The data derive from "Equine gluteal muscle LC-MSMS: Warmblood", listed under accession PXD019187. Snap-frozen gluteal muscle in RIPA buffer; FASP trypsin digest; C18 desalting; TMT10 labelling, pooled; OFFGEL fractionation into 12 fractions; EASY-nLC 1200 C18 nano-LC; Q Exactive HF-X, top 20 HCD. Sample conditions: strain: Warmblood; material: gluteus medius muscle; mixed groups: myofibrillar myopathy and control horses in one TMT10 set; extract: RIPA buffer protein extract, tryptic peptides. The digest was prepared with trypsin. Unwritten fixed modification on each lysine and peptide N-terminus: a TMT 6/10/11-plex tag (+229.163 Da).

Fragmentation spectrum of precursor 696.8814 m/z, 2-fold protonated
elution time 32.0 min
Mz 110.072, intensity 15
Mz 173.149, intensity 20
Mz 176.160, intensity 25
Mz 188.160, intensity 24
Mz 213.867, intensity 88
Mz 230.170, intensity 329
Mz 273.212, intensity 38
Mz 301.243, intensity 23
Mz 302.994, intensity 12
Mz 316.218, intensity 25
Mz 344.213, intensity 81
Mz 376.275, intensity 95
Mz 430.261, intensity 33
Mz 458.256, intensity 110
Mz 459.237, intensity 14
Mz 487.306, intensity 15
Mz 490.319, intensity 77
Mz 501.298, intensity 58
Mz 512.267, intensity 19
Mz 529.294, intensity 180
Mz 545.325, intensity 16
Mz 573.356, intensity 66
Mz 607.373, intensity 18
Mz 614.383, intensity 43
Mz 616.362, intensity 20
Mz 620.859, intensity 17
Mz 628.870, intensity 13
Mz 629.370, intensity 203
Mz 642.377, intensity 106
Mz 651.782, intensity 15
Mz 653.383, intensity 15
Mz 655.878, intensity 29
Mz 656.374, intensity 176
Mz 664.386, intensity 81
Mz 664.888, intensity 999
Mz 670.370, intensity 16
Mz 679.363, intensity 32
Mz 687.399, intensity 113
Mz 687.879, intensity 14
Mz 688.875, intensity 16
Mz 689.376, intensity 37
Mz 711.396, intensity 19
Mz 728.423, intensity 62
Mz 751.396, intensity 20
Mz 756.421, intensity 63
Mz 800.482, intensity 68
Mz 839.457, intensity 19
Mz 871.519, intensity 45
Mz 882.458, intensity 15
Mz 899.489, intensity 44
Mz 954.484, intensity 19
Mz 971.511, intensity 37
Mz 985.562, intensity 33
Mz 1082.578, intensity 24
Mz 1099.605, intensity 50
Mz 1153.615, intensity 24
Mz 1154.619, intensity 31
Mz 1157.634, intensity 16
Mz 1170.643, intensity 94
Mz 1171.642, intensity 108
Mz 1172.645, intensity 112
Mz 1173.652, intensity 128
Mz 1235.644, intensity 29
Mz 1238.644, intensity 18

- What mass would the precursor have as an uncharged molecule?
  Evaluating 2 × (m/z − 1.00728) gives 1391.748 Da.

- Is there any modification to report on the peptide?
  Yes. Mods: oxidation on M6.

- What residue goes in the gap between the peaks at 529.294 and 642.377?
  The gap equals 113.083 and corresponds to leucine or isoleucine (L/I), which has a residue mass of 113.084.

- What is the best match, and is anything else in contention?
  NNAINM(+15.99)NK (confidence 99%)

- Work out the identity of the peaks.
  664.888 is precursor-CH4SO++ | 230.170 is whole tag | 529.294 is b3 | 687.399 is y4-CH4SO | 458.256 is b2 | 642.377 is b4 | 376.275 is y1 | 344.213 is b1 | 490.319 is y2 | 800.482 is y5-CH4SO | 573.356 is y3-CH4SO | 756.421 is b5 | 728.423 is a5 | 501.298 is a3 | 871.519 is y6-CH4SO | 614.383 is a4 | 430.261 is a2 | 985.562 is y7-CH4SO | 316.218 is a1 | 751.396 is y4 | 512.267 is b3-NH3 | 839.457 is b6-CH4SO | 687.879 is precursor-H2O++

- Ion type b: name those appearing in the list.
  b1, b2, b3, b4 and b5.